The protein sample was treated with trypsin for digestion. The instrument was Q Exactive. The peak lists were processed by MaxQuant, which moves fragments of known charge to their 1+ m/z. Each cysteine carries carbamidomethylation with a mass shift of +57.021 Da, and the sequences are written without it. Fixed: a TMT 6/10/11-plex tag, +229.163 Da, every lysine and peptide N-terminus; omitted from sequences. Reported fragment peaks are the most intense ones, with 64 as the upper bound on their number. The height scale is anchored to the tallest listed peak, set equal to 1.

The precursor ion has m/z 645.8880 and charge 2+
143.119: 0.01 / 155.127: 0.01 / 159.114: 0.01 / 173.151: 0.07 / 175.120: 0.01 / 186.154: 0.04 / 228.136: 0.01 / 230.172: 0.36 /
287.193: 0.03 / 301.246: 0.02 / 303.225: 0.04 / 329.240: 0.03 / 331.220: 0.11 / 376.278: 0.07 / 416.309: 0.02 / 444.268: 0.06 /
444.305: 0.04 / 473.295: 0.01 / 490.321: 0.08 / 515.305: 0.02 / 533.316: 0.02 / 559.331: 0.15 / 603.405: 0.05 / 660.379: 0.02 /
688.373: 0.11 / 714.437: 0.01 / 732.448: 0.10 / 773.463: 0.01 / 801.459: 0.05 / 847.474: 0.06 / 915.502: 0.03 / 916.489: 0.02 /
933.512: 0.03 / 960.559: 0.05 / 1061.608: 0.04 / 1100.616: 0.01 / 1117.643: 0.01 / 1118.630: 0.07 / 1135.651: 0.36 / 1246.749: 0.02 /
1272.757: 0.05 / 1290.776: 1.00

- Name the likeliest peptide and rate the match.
  TIDEINK
Probability correct: 0.99
Competing matches: none in contention

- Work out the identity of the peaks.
  - cleaved tag, 230.172
- a1, 303.225
- b1, 331.220
- y1, 376.278
- a2, 416.309
- b2, 444.305
- y2-NH3, 473.295
- y2, 490.321
- b3, 559.331
- y3, 603.405
- a4, 660.379
- b4, 688.373
- y4-H2O, 714.437
- y4, 732.448
- a5, 773.463
- b5, 801.459
- y5, 847.474
- b6, 915.502
- y6, 960.559
- prec, 1290.776

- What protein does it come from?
  Putative branched-chain amino acid transport protein (ABC superfamily, peri_bind) (CNECB9_4980021, A0A1K0IN95), residues 58 to 64; the same sequence is also encoded elsewhere (other genes: 2).